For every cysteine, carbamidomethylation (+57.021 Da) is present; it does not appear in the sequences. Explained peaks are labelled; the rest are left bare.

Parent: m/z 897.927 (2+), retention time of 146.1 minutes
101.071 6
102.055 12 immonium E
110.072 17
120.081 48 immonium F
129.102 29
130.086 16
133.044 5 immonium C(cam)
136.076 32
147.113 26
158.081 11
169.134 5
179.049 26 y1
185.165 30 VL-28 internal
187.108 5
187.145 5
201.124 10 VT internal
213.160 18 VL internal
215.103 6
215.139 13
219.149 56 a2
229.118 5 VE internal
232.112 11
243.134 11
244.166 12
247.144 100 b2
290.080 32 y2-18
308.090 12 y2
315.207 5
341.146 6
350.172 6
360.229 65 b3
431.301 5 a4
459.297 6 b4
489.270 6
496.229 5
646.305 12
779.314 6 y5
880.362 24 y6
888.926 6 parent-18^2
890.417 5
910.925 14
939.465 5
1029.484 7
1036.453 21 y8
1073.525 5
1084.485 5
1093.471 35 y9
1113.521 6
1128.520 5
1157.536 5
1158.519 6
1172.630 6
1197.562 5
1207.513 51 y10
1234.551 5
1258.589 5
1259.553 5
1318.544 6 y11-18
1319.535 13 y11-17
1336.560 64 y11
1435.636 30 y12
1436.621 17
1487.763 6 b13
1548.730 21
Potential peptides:
* FVLVENGGVTRWEEC	confident, 99%
Modified residues: only the fixed ones
Calculated mass: 1793.8407 Da
Intensity explained: 65%
Cleavages seen: 10 of 14
From protein: Starch-binding domain-containing protein 1 (STBD1, O95210)
Measured neutral mass: 1793.839 Da
Residues the ladder does not order: F1-V2, G8-V9, R11-E13

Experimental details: The sample derives from Homo sapiens. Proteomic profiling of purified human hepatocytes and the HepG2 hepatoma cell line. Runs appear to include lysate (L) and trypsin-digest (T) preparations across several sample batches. Sample conditions: method: Q Exactive, LC-MS/MS. Spectra were acquired by HCD fragmentation.